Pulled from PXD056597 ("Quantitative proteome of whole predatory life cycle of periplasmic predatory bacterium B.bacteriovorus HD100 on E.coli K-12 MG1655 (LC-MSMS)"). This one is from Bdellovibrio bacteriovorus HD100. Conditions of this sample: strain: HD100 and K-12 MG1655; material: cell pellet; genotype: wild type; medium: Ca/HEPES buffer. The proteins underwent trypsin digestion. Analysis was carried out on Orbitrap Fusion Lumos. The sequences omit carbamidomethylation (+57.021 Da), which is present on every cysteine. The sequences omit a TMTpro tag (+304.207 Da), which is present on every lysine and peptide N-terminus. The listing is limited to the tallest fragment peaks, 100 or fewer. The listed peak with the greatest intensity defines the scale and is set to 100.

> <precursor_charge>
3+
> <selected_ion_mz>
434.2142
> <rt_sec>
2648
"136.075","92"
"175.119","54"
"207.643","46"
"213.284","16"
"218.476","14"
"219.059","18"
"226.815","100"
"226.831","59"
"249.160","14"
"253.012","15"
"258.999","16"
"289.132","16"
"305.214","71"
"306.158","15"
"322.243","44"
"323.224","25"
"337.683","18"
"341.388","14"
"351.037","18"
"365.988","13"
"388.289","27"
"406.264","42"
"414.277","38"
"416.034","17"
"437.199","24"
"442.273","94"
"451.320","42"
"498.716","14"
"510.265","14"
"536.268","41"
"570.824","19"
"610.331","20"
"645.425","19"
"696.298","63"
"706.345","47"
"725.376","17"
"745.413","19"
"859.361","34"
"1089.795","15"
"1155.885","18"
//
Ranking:
1) HYCVMMR | high
Mods: only the fixed ones
Backbone bonds with an ion: 6 of 6
Protein: GTP cyclohydrolase 1 (folE, Q6MK87)
Organism: Bdellovibrio bacteriovorus
Measured neutral mass: 1299.621 Da
Ion assignments: 175.12 = y1, 306.16 = y2, 437.20 = y3, 536.27 = y4, 696.30 = y5, 859.36 = y6, 442.27 = b1, 289.13 = y2-NH3, 414.28 = a1, 136.08 = imm Y, 305.21 = cleaved tag